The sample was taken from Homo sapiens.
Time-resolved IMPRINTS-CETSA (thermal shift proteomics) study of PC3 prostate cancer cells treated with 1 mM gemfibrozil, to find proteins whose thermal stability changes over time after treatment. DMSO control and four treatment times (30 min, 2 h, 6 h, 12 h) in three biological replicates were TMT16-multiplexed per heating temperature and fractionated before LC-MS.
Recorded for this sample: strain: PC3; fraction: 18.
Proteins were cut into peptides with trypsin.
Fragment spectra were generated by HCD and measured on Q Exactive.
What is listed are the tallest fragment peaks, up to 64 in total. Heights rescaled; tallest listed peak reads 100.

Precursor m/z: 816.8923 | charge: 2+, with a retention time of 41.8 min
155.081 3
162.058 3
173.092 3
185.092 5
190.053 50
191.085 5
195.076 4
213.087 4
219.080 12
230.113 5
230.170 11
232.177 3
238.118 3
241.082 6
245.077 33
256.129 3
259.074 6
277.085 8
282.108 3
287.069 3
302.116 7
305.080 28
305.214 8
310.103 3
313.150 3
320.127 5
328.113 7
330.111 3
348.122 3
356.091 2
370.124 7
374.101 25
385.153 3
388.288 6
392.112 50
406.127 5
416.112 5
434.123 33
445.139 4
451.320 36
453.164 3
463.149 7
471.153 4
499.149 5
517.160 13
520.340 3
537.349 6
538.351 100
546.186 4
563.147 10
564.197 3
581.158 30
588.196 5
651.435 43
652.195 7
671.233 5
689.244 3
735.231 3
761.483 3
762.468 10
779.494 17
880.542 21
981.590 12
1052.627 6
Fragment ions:
451.320  y1+
538.351  y2+
651.435  y3+
779.494  y4+
880.542  y5+
981.590  y6+
1052.627  y7+
190.053  b1+
305.080  b2+
434.123  b3+
581.158  b4+
652.195  b5+
520.340  y2-H2O+
761.483  y4-H2O+
762.468  y4-NH3+
241.082  b2-CH4SO+
287.069  b2-H2O+
370.124  b3-CH4SO+
416.112  b3-H2O+
517.160  b4-CH4SO+
563.147  b4-H2O+
588.196  b5-CH4SO+
689.244  b6-CH4SO+
735.231  b6-H2O+
162.058  a1+
277.085  a2+
406.127  a3+
155.081  internal AT-H2O
173.092  internal AT
191.085  internal M(+15.99)A-CO
219.080  internal M(+15.99)A
230.113  internal TQ
245.077  internal DE
302.116  internal M(+15.99)AT-H2O
320.127  internal M(+15.99)AT
330.111  internal EM(+15.99)A-H2O
348.122  internal EM(+15.99)A
374.101  internal DEM(+15.99)-H2O
392.112  internal DEM(+15.99)
463.149  internal DEM(+15.99)A
305.214  tag ion
First choice: (+42.01)-M(+15.99)DEM(+15.99)ATTQISK(+304.21) - 0.99
Molecular formula: C60[13C]7H114N14[15N]2O26S2
Bonds covered: 10 of 10
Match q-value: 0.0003
Organism: Homo sapiens
Precursor neutral mass: 1631.770 Da